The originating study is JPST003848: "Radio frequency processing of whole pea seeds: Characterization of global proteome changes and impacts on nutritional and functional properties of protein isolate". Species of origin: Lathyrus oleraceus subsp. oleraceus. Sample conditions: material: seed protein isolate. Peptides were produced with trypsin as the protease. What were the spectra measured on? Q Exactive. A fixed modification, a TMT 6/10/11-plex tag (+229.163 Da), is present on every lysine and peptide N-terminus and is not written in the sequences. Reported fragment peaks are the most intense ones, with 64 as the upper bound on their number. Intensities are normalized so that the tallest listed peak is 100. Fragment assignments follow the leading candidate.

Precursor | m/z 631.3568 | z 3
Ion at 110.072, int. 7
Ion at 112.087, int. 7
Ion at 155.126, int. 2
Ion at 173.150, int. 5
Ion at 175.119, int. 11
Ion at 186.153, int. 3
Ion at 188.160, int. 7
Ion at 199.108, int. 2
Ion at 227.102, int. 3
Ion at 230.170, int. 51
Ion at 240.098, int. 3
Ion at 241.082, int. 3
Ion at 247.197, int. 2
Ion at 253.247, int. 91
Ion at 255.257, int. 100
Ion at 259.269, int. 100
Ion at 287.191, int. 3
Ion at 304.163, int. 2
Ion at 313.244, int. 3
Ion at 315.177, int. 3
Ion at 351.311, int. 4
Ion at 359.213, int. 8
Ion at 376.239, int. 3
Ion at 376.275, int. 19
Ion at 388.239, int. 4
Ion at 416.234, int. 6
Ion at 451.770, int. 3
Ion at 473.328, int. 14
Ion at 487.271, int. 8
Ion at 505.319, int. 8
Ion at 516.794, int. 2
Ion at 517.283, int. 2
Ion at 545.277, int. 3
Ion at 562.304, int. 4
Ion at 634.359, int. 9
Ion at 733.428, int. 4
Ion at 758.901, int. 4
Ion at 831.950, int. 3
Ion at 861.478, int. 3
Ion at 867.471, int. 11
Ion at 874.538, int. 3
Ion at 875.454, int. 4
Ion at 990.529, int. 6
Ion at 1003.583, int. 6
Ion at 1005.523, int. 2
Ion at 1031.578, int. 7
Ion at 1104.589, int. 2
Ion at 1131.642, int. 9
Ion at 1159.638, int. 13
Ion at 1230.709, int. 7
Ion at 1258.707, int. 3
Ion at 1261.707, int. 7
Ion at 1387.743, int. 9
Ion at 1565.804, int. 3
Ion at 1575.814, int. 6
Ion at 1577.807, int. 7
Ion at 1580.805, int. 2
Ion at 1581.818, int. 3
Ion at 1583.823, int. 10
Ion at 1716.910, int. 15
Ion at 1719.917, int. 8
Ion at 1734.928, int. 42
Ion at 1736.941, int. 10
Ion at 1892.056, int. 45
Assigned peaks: 376.275: y1 +K, 505.319: y2 +E, 634.359: y3 +E, 733.428: y4 +V, 861.478: y5 +Q, 990.529: y6 +E, 287.191: b1 +G, 416.234: b2 +E, 545.277: b3 +E, 451.770: b4++ +K, 1031.578: b5 +E, 1159.638: b6 +Q, 1258.707: b7 +V, 1387.743: b8 +E, 758.901: b9++ +E, 388.239: a2, 517.283: a3, 1003.583: a5, 1131.642: a6, 1230.709: a7, 1892.056: precursor, 230.170: tag ion
Proposed peptide: GEEKEQVEEK, probability 90%
PTMs: only the fixed ones | Matched intensity: 29% | Bonds covered: 9 of 9 | Species: Pisum sativum | Stretches of unproven order: none